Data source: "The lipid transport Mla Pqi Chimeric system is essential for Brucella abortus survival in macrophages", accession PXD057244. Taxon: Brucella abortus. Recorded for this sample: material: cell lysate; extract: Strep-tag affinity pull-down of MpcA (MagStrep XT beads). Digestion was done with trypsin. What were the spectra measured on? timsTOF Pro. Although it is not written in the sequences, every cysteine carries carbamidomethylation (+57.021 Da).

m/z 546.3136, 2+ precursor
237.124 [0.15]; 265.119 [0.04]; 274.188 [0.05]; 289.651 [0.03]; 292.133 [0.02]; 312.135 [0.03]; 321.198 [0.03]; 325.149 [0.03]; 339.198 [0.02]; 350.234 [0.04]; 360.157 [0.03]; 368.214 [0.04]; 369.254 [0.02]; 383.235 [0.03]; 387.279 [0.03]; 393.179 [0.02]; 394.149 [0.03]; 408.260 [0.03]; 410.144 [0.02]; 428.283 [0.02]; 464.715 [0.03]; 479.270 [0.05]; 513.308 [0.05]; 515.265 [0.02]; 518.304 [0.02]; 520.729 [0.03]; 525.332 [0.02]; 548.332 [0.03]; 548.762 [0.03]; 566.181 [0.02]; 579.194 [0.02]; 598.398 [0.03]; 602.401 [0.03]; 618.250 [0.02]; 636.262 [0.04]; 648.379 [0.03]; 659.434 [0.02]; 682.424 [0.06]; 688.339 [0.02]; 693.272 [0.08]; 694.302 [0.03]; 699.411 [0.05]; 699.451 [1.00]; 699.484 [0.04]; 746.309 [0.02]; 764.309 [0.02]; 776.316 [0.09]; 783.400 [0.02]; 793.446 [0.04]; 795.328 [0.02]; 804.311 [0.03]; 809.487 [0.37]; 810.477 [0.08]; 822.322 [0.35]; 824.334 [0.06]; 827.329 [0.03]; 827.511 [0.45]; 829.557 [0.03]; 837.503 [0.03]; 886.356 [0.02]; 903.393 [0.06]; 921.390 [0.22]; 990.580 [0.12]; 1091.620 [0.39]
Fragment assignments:
mz,ion
274.19,y2
387.28,y3
602.40,y5
699.45,y6
350.23,y6 2+
827.51,y7
990.58,y8
265.12,b2
393.18,b3
682.42,y6-NH3
810.48,y7-NH3
688.34,b6-NH3
237.12,a2
1091.62,precursor
292.13,internal YQ
Top candidate: TYQPSKIVR
Confidence in the match: 0.99
PTMs: none | Theoretical neutral mass: 1090.6135 Da | Share of listed intensity explained: 50% | From protein: Large ribosomal subunit protein bL34 (rpmH, Q576U2) | Protein positions: 4-12 | Organism: Brucella abortus | Observed mass: 1090.613 Da